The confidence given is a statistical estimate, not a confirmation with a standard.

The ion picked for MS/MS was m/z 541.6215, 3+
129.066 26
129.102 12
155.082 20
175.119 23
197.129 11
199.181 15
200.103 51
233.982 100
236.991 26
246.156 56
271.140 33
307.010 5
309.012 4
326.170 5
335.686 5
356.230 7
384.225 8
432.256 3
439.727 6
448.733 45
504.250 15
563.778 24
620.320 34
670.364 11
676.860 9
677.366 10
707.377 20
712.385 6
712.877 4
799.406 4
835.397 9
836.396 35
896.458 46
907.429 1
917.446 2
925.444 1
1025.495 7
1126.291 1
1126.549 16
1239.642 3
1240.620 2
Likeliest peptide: GAAAIITEPEHTKER
P(correct): 0.99
Mods: none | Theoretical neutral mass: 1621.8424 Da | Bonds covered: 11 of 14 | Organism: Mus musculus | Neutral mass: 1621.843 Da
Matched peaks: 200.10 is b3; 896.46 is y7; 448.73 is y7^2; 620.32 is y10^2; 271.14 is b4; 129.07 is b2; 563.78 is y9^2; 175.12 is y1; 1126.55 is y9; 504.25 is y8-18^2; 670.36 is y5; 677.37 is y11^2 M+1; 676.86 is y11^2; 384.23 is b5; 356.23 is a5; 1025.50 is y8; 439.73 is y7-18^2; 712.39 is y12^2; 335.69 is y5^2; 799.41 is y6; 1239.64 is y10; 432.26 is y3

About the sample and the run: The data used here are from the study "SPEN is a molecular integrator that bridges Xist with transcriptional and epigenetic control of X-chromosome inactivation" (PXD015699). The biological material was derived from Mus musculus. The sample: material: nuclear extract; extract: GFP-trap immunoprecipitate. Protein cleavage by trypsin. Acquisition details: instrument Q Exactive HF-X, fragmentation HCD.